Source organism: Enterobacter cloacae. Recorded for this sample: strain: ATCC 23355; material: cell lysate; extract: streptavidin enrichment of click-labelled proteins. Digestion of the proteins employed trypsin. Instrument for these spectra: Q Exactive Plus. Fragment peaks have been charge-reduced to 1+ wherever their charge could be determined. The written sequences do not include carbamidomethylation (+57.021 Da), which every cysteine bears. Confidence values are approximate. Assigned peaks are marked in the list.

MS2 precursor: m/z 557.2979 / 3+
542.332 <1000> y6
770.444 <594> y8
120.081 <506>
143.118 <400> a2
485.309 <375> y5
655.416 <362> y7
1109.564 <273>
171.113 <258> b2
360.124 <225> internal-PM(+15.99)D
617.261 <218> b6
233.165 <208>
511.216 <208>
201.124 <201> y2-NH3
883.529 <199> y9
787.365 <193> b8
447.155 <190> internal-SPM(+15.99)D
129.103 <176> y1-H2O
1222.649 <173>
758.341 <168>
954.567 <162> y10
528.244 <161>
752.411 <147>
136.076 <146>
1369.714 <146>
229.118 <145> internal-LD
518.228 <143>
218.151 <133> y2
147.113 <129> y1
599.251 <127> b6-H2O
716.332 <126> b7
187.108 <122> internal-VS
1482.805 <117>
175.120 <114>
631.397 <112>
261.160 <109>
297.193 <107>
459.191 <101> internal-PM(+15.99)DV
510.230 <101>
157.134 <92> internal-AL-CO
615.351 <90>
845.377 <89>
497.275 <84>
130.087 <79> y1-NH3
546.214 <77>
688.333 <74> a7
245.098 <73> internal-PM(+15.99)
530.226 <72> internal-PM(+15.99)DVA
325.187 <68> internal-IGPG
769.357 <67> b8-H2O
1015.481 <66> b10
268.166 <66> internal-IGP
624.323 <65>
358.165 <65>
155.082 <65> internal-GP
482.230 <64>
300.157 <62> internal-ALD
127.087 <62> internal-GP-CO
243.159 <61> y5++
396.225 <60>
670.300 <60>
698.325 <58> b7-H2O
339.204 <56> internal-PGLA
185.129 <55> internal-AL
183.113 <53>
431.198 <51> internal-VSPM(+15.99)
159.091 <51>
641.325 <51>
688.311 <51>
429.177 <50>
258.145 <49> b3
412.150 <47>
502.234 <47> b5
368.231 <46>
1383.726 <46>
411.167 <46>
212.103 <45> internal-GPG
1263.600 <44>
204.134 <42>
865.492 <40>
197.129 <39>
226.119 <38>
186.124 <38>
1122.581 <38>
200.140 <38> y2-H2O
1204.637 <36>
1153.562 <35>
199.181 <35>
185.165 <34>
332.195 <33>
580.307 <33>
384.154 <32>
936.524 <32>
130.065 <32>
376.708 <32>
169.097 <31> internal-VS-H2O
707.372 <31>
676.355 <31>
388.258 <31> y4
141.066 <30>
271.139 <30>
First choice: AVSPM(+15.99)DVALDIGPGLAK
Probability correct: 0.99
Next best: none in contention
Mods: oxidation on M5 | Calculated monoisotopic mass: 1668.8757 Da | Precursor error: -2.3 ppm | Neutral mass: 1668.872 Da | Stretches of unproven order: A1-V2, P4-M5, G14-L15